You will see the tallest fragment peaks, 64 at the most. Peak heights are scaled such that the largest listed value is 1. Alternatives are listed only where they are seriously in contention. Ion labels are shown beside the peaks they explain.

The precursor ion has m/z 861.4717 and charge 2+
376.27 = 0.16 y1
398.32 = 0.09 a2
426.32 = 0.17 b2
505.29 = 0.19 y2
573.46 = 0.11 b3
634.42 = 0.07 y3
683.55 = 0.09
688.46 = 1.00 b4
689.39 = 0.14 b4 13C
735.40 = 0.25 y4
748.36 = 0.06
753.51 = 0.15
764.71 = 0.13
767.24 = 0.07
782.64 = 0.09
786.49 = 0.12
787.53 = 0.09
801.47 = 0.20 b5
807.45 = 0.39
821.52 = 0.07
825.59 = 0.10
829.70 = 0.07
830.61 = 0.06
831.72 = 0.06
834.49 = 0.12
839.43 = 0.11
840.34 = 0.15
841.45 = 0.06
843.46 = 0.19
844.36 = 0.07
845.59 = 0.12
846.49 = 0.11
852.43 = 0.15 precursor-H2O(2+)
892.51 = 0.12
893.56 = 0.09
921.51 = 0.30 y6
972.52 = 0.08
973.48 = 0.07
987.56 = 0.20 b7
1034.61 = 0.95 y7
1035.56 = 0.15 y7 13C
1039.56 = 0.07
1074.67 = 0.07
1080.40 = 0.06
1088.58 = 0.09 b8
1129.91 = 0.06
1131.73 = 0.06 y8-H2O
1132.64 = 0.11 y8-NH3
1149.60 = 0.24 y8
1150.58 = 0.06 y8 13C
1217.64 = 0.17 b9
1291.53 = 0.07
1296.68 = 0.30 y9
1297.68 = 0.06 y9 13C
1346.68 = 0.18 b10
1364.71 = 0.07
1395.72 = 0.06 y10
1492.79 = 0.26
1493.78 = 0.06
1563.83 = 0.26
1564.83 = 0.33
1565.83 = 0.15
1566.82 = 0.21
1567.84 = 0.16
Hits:
1) [TMT6plex]-PVFDLGETEEK[TMT6plex]: secure
Chemical formula: C72[13C]8H126N14[15N]2O25; Error: -0.0 ppm; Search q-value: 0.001; Source protein: MAP kinase-activating death domain protein (Madd, Q80U28); Position in protein: 1144-1154; Protein's organism: Mus musculus; Observed mass: 1720.929 Da

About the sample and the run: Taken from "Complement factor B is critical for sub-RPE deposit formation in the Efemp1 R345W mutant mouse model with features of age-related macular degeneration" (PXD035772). Sample: Mus musculus. Digestion: trypsin. Mass spectrometer Orbitrap Fusion Lumos, fragmentation CID. Expect fragment mass errors of up to 0.5 m/z.